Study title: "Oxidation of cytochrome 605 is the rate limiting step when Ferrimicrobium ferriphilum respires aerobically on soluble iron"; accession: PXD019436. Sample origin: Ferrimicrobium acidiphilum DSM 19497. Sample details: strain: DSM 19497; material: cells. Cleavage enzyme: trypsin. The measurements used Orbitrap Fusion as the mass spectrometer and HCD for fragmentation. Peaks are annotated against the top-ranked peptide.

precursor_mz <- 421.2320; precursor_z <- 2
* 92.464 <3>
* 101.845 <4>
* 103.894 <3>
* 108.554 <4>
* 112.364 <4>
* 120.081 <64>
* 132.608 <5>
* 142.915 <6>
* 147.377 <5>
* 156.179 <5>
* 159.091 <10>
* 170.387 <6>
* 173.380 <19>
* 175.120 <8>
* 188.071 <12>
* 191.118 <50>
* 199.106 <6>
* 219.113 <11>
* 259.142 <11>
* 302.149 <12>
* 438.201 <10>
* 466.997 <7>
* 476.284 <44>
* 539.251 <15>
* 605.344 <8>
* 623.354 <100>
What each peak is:
120.081 imm F
175.120 y1
191.118 a2
219.113 b2
259.142 y2-17
476.284 y4
605.344 y5-18
623.354 y5
Assignment: AFFSITR 0.85
Modified residues: none
Monoisotopic mass: 840.4494 Da
Precursor error: +0.1 ppm
Cleavages seen: 3 of 6
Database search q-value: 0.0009
Source protein: p-aminobenzoate N-oxygenase AurF (FEAC_14740, A0A0D8FUP8)
Location: 107-113
Taxon: Ferrimicrobium acidiphilum
Order not shown by the fragments: A1-F2, S4-T6